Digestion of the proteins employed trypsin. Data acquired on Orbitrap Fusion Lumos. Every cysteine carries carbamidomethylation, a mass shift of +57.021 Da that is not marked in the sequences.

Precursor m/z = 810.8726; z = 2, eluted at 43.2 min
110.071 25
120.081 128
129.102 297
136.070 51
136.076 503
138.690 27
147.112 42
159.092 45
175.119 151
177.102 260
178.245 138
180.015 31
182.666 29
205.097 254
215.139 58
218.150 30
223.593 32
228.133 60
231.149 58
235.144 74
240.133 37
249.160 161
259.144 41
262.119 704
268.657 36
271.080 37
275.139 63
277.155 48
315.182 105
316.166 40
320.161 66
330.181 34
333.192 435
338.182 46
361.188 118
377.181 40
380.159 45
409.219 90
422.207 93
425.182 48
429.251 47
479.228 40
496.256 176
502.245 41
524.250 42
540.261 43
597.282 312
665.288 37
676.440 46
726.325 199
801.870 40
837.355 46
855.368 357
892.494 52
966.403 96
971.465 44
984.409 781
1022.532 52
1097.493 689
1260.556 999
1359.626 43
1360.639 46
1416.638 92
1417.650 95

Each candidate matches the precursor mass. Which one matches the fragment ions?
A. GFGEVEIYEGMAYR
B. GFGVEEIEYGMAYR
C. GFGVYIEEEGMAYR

Choice C, GFGVYIEEEGMAYR. b and y ions matched to peaks: 10 for A, 11 for B and 16 for C.

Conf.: 99%
Assignments:
- 120.081: immonium F
- 136.076: immonium Y
- 175.119: y1
- 177.102: a2
- 205.097: b2
- 249.160: internal YI-CO
- 262.119: b3
- 277.155: internal YI
- 320.161: internal GVY
- 333.192: a4
- 338.182: y2
- 361.188: b4
- 409.219: y3
- 496.256: a5
- 524.250: b5
- 540.261: y4
- 597.282: y5
- 726.325: y6
- 801.870: precursor-H2O^2
- 837.355: y7-H2O
- 855.368: y7
- 966.403: y8-H2O
- 984.409: y8
- 1097.493: y9
- 1260.556: y10
- 1359.626: y11
- 1360.639: y11 iso1
- 1416.638: y12
- 1417.650: y12 iso1